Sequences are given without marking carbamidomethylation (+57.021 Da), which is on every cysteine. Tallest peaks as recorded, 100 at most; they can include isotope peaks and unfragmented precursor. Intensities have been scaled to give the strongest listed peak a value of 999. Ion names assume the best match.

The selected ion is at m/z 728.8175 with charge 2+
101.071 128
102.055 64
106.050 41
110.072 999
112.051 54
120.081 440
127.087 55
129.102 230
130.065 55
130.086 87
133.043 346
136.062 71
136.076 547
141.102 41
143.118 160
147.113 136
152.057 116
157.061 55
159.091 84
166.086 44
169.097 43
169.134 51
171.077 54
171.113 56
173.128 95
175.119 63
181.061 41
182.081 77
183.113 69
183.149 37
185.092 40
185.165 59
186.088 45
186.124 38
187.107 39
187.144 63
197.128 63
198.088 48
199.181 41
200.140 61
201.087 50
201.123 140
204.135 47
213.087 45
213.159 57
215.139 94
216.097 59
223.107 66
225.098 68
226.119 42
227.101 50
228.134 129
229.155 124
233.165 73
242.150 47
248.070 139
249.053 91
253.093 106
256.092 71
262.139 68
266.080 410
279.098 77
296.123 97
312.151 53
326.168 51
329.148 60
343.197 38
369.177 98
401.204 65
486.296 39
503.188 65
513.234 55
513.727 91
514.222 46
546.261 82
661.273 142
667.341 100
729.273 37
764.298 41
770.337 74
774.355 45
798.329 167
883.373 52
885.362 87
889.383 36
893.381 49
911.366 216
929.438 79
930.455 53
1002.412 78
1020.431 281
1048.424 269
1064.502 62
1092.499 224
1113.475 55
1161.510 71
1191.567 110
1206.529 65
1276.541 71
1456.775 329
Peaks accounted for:
mz,ion
110.072,imm(H)
120.081,imm(F)
136.076,imm(Y)
182.081,y1
223.107,a2
279.098,y2-NH3
296.123,y2
503.188,b4
546.261,y4
764.298,b6
883.373,a7
911.366,b7
1020.431,a8
1048.424,b8
1161.510,b9
1206.529,y9
1276.541,y10-NH3
ID: YSHDFNFHINY
Assignment confidence: leaning, 80%
Competing matches: -
Precursor neutral mass: 1455.620 Da

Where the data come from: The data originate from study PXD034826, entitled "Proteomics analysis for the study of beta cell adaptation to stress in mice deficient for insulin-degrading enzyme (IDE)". In terms of species, the sample is from Mus musculus. Sample conditions: strain: NOD; material: pancreatic islets. The peptides come from proteins digested with trypsin. Spectra from timsTOF. The peak lists were processed by MaxQuant, which moves fragments of known charge to their 1+ m/z.